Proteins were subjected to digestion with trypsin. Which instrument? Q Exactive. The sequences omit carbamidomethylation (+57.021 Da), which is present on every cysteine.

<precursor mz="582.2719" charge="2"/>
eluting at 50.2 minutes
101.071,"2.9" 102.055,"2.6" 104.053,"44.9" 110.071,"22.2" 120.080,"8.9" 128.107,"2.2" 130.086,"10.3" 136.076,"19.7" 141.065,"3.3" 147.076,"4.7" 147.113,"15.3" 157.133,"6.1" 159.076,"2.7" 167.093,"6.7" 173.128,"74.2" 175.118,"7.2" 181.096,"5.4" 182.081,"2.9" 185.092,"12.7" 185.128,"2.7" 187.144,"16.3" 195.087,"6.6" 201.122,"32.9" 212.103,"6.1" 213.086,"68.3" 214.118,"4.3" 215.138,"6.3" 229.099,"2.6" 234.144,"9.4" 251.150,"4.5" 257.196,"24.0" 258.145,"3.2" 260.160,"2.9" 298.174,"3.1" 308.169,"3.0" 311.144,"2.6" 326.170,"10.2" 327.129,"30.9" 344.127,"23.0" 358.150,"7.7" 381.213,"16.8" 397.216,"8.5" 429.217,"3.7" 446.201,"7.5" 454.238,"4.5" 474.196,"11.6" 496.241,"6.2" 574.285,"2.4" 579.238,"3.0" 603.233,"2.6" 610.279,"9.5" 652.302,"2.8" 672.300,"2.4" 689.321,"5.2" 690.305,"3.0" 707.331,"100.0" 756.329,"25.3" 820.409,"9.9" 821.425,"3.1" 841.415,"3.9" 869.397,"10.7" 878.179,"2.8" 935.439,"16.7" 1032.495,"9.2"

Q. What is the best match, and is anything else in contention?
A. MPDIPNDFSK
Certainty: 0.99

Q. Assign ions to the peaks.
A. [(104.053, "immonium M"), (120.080, "immonium F"), (130.086, "y1-NH3"), (147.113, "y1"), (229.099, "b2"), (234.144, "y2"), (326.170, "int(PDI)"), (327.129, "int(PND)"), (344.127, "b3"), (381.213, "y3"), (474.196, "int(PNDF)"), (496.241, "y4"), (610.279, "y5"), (689.321, "y6-H2O"), (690.305, "y6-NH3"), (707.331, "y6"), (820.409, "y7"), (935.439, "y8"), (1032.495, "y9")]

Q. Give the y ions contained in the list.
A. y1, y2, y3, y4, y5, y6, y7, y8 and y9.